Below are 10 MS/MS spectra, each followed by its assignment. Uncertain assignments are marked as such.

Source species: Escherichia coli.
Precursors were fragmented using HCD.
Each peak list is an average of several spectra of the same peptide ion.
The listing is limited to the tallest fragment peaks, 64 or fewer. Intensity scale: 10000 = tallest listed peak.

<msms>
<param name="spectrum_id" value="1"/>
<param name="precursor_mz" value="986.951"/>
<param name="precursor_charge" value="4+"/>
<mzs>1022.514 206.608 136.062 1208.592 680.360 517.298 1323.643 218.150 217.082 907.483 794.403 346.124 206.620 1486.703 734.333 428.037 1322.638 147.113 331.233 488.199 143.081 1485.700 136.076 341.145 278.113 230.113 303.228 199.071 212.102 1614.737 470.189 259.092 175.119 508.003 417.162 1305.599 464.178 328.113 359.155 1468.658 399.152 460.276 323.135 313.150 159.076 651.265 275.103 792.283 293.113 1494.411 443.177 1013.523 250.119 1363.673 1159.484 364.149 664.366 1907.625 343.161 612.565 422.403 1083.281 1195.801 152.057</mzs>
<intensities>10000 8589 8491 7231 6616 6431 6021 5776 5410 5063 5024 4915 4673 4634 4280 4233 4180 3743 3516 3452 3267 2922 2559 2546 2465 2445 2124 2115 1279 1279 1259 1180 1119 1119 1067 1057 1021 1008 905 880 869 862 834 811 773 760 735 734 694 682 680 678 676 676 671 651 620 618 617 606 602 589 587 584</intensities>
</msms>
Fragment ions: [(147.113, "y1"), (218.150, "y2"), (331.233, "y3"), (460.276, "y4"), (517.298, "y5"), (680.360, "y6"), (794.403, "y7"), (907.483, "y8"), (1022.514, "y9"), (1208.592, "y10"), (1305.599, "y11-H2O"), (143.081, "internal AA"), (159.076, "internal AS"), (199.071, "internal SE-H2O"), (212.102, "internal AAS-H2O"), (217.082, "internal SE"), (230.113, "internal AAS"), (250.119, "internal NY-CO"), (259.092, "internal EE"), (275.103, "internal EY-H2O"), (278.113, "internal NY"), (293.113, "internal EY"), (328.113, "internal SEE-H2O"), (343.161, "internal DLN"), (346.124, "internal SEE"), (359.155, "internal AASE"), (417.162, "internal ASEE"), (464.178, "internal NYGE"), (136.076, "imm(Y)")]
Best hit: YLGKIVS[+79.9663]YAQGFS[+79.9663]QLRAASEEYN[+0.9840]WDLNYGEIAK, probability 30% / YLGKIVS[+79.9663]YAQGFSQLRAAS[+79.9663]EEYN[+0.9840]WDLNYGEIAK, probability 30% / YLGKIVS[+79.9663]Y[+79.9663]AQGFSQLRAASEEYN[+0.9840]WDLNYGEIAK, probability 20% / YLGKIVSY[+79.9663]AQGFS[+79.9663]QLRAASEEYN[+0.9840]WDLNYGEIAK, probability 5% / none of these, probability 15%

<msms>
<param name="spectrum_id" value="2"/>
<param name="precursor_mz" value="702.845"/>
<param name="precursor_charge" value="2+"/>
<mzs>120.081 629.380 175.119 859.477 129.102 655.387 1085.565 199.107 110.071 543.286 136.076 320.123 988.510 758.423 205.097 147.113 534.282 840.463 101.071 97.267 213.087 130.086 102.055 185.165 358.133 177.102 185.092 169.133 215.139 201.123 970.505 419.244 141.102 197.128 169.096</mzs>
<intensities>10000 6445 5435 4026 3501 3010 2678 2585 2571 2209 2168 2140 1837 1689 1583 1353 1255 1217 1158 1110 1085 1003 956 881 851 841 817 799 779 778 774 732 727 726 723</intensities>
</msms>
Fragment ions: [(175.119, "y1"), (419.244, "y3"), (629.380, "y5"), (758.423, "y6"), (859.477, "y7"), (988.510, "y8"), (1085.565, "y9"), (543.286, "y9++"), (205.097, "b2"), (320.123, "b3"), (970.505, "y8-H2O"), (534.282, "y9-H2O++"), (177.102, "a2"), (185.092, "internal DP-CO"), (213.087, "internal DP"), (102.055, "imm(E)"), (120.081, "imm(F)")]
Best hit: FGDPETQ[+0.9840]PIMLR, probability 99%
Explained intensity: 63%; Bonds covered: 8 of 11; Order not fixed by the main ion series: F1-G2, P8-I9, M10-L11

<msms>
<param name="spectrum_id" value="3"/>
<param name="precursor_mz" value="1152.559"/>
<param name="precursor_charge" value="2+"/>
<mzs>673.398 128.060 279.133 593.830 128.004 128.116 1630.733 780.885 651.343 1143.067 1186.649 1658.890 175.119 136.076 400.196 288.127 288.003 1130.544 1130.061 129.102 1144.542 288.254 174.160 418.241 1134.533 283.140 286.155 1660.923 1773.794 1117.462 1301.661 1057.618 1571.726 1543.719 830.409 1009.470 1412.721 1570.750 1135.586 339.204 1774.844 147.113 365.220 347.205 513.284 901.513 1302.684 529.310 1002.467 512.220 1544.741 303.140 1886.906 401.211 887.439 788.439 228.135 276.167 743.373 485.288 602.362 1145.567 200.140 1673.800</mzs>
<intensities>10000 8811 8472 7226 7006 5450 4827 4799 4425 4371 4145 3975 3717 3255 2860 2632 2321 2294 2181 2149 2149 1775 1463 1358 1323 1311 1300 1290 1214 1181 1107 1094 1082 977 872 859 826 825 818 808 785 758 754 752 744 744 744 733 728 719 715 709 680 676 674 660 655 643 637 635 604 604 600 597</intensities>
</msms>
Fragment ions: [(175.119, "y1"), (276.167, "y2"), (347.205, "y3"), (418.241, "y4"), (602.362, "y6"), (673.398, "y7"), (901.513, "y9"), (1057.618, "y10"), (529.310, "y10++"), (1186.649, "y11"), (593.830, "y11++"), (651.343, "y12++"), (780.885, "y15++"), (286.155, "b2"), (1773.794, "b16"), (401.211, "y4-NH3"), (743.373, "y14-H2O++"), (1543.719, "y15-NH3"), (1544.741, "y15-NH3 iso1")]
Best hit: VWN[+0.9840]ITEGSDDERIDAAIAATR, probability 99%
Explained intensity: 34%; Bonds covered: 13 of 20; Order not fixed by the main ion series: V1-W2, N3-E6, G7-D9, I13-D14

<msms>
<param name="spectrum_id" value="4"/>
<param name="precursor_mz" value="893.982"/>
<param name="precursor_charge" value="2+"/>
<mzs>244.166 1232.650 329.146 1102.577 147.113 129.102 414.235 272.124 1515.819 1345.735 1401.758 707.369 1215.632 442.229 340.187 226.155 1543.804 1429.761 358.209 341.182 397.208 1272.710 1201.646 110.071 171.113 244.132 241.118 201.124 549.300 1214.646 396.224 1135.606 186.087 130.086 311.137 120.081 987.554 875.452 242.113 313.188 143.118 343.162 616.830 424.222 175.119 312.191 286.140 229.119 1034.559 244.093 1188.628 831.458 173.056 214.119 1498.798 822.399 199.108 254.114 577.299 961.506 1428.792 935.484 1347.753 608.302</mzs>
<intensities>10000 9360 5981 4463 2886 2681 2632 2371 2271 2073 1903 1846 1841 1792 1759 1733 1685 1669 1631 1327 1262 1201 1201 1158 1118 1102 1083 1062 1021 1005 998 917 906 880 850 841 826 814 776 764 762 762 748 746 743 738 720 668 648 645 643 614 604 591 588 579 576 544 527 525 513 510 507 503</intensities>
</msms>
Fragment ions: [(147.113, "y1"), (244.166, "y2"), (358.209, "y3"), (608.302, "y5"), (707.369, "y6"), (822.399, "y7"), (935.484, "y8"), (1034.559, "y9"), (1135.606, "y10"), (1232.650, "y11"), (616.830, "y11++"), (1345.735, "y12"), (173.056, "b2"), (272.124, "b3"), (329.146, "b4"), (442.229, "b5"), (1429.761, "b14"), (1543.804, "b15"), (129.102, "y1-H2O"), (130.086, "y1-NH3"), (226.155, "y2-H2O"), (341.182, "y3-NH3"), (1214.646, "y11-H2O"), (1215.632, "y11-NH3"), (254.114, "b3-H2O"), (311.137, "b4-H2O"), (424.222, "b5-H2O"), (244.132, "a3"), (414.235, "a5"), (1401.758, "a14"), (1515.819, "a15"), (143.118, "internal GL-CO"), (171.113, "internal GL"), (199.108, "internal PT"), (201.124, "internal TV"), (214.119, "internal GVG"), (229.119, "internal LD"), (312.191, "internal LPT")]
Best hit: DGVGLLPTVLDVVENPK with a sodium ion in place of a proton (+21.982 Da) (unlocalised), probability 99%

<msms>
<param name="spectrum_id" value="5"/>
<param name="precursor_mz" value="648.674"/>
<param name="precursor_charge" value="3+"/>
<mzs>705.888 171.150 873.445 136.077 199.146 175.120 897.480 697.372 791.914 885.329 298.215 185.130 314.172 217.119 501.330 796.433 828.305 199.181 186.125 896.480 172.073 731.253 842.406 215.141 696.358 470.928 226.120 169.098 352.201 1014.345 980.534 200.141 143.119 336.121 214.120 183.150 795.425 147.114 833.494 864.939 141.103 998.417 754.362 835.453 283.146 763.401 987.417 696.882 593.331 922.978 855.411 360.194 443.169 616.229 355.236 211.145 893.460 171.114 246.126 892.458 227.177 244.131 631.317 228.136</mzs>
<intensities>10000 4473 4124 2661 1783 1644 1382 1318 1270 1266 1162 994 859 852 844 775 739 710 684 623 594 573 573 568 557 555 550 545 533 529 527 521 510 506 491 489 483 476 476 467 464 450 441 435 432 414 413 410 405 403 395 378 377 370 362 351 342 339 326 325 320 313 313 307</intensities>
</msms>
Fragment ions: [(175.120, "y1"), (501.330, "y4"), (593.331, "y10++"), (705.888, "y12++"), (791.914, "y14++"), (873.445, "y15++"), (922.978, "y16++"), (199.146, "b2"), (631.317, "b6"), (696.882, "y12-H2O++"), (697.372, "y12-NH3++"), (864.939, "y15-NH3++"), (171.150, "a2"), (143.119, "internal AV-CO"), (171.114, "internal AV"), (215.141, "internal LT"), (226.120, "internal PQ"), (336.121, "internal YGD"), (136.077, "imm(Y)")]
Best hit: VVYGDPQLTAHFDAVRR, probability 99%
Explained intensity: 56%; Bonds covered: 8 of 16; Order not fixed by the main ion series: G4-D5, L8-D13, A14-R16

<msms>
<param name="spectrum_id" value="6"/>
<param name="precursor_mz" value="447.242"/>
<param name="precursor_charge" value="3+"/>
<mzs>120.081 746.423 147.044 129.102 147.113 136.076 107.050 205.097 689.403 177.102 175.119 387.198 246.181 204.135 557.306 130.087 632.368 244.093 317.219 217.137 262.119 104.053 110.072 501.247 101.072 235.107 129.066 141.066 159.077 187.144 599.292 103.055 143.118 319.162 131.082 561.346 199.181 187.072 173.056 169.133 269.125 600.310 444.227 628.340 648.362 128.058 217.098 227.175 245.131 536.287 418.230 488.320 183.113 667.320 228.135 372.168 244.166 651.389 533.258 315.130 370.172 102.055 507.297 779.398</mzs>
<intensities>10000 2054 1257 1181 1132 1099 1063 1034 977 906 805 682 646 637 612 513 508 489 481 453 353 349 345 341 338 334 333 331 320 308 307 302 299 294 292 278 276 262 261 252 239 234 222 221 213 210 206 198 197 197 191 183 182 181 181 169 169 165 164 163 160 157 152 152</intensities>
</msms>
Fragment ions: [(175.119, "y1"), (387.198, "y3"), (557.306, "y5"), (628.340, "y6"), (235.107, "b2"), (372.168, "b3"), (599.292, "b5"), (370.172, "y3-NH3"), (217.098, "b2-H2O"), (101.072, "imm(Q)"), (110.072, "imm(H)"), (136.076, "imm(Y)")]
Best hit: YAHVQIAGLPDR, probability 90%
Explained intensity: 14%; Bonds covered: 7 of 11; Order not fixed by the main ion series: Y1-A2, V4-Q5, G8-L9, P10-D11

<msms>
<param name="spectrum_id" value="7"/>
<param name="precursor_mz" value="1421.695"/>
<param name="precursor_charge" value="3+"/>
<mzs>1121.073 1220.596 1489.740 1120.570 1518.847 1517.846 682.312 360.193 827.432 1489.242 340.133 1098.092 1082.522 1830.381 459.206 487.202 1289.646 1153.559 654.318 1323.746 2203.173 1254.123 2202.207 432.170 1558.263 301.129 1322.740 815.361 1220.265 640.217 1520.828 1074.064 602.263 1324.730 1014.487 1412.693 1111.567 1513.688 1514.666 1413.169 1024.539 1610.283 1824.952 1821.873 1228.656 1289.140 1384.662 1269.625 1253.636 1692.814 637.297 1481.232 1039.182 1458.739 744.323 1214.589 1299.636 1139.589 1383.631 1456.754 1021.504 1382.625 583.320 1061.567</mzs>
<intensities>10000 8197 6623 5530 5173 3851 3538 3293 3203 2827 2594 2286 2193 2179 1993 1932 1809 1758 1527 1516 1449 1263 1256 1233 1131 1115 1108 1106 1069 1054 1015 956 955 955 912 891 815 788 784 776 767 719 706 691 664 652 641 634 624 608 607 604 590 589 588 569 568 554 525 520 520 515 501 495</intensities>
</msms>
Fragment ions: [(301.129, "b2"), (432.170, "b3"), (682.312, "b5"), (1289.140, "b22++"), (1456.754, "b12-H2O"), (654.318, "a5"), (1289.646, "b22++ iso1")]
Best hit: WNMLHPLETPRVPYIAQVMNDAPAVASTDYM[+15.9949]KLFAEQ, probability 60% / none of these, probability 40%

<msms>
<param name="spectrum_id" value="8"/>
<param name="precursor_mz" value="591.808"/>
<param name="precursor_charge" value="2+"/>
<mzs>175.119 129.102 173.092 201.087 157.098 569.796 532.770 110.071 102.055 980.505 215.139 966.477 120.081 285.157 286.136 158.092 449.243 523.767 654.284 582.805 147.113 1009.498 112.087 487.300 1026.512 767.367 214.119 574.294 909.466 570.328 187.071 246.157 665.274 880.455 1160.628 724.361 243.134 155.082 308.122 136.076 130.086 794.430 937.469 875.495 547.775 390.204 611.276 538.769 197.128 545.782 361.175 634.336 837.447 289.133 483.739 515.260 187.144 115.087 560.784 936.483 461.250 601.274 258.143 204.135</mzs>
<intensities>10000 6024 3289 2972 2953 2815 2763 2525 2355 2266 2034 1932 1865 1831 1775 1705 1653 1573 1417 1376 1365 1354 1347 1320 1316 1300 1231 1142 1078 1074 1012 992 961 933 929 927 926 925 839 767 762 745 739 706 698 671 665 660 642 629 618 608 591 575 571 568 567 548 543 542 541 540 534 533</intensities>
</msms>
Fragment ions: [(175.119, "y1"), (246.157, "y2"), (461.250, "y5"), (875.495, "y9"), (1026.512, "y10"), (157.098, "b2"), (308.122, "b3"), (937.469, "b10"), (158.092, "y1-NH3"), (1009.498, "y10-NH3"), (129.102, "a2"), (909.466, "a10"), (582.805, "parent-H2O++"), (112.087, "imm(R-NH3)")]
Best hit: GVELLSTGGTAR plus a sodium ion in place of a proton (+21.982 Da), site not determined, probability 90%

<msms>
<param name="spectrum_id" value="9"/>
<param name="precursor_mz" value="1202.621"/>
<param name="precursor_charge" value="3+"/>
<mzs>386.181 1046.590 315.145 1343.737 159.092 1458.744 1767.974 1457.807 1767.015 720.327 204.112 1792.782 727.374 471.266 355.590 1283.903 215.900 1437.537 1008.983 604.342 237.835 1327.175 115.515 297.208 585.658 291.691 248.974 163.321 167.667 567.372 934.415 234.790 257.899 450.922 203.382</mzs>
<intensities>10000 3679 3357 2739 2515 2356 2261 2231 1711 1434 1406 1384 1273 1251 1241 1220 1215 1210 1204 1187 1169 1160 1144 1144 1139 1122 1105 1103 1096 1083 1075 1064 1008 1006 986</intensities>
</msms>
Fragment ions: [(1046.590, "y9"), (1343.737, "y12"), (1457.807, "y13"), (1767.015, "y16"), (315.145, "b2"), (386.181, "b3"), (727.374, "b6"), (159.092, "imm(W)")]
Best hit: WQALPMLEQPVAAGEMSPVINPAEPKDIVGYVR, probability 60% / none of these, probability 40%

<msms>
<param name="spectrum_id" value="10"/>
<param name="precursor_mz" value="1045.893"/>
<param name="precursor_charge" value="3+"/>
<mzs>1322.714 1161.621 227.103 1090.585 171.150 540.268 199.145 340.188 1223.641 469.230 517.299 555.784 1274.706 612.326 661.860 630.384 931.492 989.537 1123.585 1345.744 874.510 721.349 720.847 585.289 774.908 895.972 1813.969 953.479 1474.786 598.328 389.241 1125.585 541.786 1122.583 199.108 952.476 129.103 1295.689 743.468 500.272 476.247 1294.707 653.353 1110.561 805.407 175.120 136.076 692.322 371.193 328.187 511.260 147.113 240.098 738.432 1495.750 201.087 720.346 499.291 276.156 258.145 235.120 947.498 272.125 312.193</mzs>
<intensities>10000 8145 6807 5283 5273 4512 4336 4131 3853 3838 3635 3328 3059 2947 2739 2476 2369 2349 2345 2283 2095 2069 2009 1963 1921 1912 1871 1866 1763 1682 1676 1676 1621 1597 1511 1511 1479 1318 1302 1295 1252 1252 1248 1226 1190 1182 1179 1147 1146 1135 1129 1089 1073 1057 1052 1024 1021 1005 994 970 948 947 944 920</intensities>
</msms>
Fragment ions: [(147.113, "y1"), (276.156, "y2"), (389.241, "y3"), (517.299, "y4"), (630.384, "y5"), (743.468, "y6"), (874.510, "y7"), (989.537, "y8"), (1090.585, "y9"), (1161.621, "y10"), (1274.706, "y11"), (1345.744, "y12"), (1474.786, "y13"), (1813.969, "y16"), (199.145, "b2"), (328.187, "b3"), (585.289, "b5"), (947.498, "b8"), (1110.561, "b9"), (555.784, "b9++"), (1223.641, "b10"), (612.326, "b10++"), (1322.714, "b11"), (661.860, "b11++"), (774.908, "b13++"), (895.972, "b15++"), (931.492, "b16++"), (129.103, "y1-H2O"), (258.145, "y2-H2O"), (499.291, "y4-H2O"), (500.272, "y4-NH3"), (653.353, "b11-NH3++"), (1122.583, "b20-H2O++"), (171.150, "a2"), (1294.707, "a11"), (199.108, "internal PE-CO"), (201.087, "internal EA"), (227.103, "internal PE"), (235.120, "internal PH"), (340.188, "internal PEI"), (371.193, "internal QLE"), (469.230, "internal PEIE"), (511.260, "internal PHYI"), (540.268, "internal PEIEA"), (136.076, "imm(Y)")]
Best hit: VVEQEKPHYIVPEIEAIATDMLIQLEK, probability 99%
Explained intensity: 81%; Bonds covered: 21 of 26; Order not fixed by the main ion series: Q4-E5, K6-H8, P12-E13